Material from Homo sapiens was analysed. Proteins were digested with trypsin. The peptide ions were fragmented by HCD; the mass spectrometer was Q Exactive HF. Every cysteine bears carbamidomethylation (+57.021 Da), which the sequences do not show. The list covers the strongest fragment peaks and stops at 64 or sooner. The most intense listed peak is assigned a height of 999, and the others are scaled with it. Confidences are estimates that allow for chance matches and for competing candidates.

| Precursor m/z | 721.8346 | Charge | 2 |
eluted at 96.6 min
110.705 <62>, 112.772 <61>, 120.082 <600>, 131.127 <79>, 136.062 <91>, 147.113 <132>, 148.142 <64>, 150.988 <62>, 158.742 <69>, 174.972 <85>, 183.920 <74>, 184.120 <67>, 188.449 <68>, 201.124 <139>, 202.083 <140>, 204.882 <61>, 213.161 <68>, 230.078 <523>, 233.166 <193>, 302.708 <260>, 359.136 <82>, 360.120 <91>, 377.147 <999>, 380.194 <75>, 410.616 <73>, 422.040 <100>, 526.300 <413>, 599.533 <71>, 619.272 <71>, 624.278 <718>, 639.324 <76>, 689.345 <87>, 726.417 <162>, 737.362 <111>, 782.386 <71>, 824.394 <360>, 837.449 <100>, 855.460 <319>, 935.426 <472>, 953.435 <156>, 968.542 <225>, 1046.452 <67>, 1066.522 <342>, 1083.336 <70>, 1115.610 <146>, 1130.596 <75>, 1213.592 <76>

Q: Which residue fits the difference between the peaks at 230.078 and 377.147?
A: Delta = 147.069; match: phenylalanine (F) (residue mass 147.068).

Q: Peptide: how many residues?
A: 12 amino acid residues.

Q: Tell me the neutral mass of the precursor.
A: 1441.655 Da, from (m/z − 1.00728) × 2.

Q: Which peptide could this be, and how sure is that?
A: NDFIESLPNS[Phospho]VK
Confidence: 0.99
Alternative assignments: none

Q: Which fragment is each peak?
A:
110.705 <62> unknown, 112.772 <61> unknown, 120.082 <600> imm F, 131.127 <79> unknown, 136.062 <91> unknown, 147.113 <132> y1, 148.142 <64> unknown, 150.988 <62> unknown, 158.742 <69> unknown, 174.972 <85> unknown, 183.920 <74> unknown, 184.120 <67> unknown, 188.449 <68> unknown, 201.124 <139> SL internal, 202.083 <140> a2, 204.882 <61> unknown, 213.161 <68> unknown, 230.078 <523> b2, 233.166 <193> unknown, 302.708 <260> unknown, 359.136 <82> b3-H2O, 360.120 <91> b3-NH3, 377.147 <999> b3, 380.194 <75> unknown, 410.616 <73> unknown, 422.040 <100> unknown, 526.300 <413> y5-H3PO4, 599.533 <71> unknown, 619.272 <71> b5, 624.278 <718> y5, 639.324 <76> unknown, 689.345 <87> unknown, 726.417 <162> y7-H3PO4, 737.362 <111> y6, 782.386 <71> unknown, 824.394 <360> y7, 837.449 <100> unknown, 855.460 <319> y8-H3PO4, 935.426 <472> y8-H2O, 953.435 <156> y8, 968.542 <225> y9-H3PO4, 1046.452 <67> unknown, 1066.522 <342> y9, 1083.336 <70> unknown, 1115.610 <146> y10-H3PO4, 1130.596 <75> unknown, 1213.592 <76> y10

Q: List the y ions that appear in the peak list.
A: y1, y5, y6, y7, y8, y9 and y10.

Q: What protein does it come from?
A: Nucleosome assembly protein 1-like 5 (NAP1L5, Q96NT1), residues 67 to 78.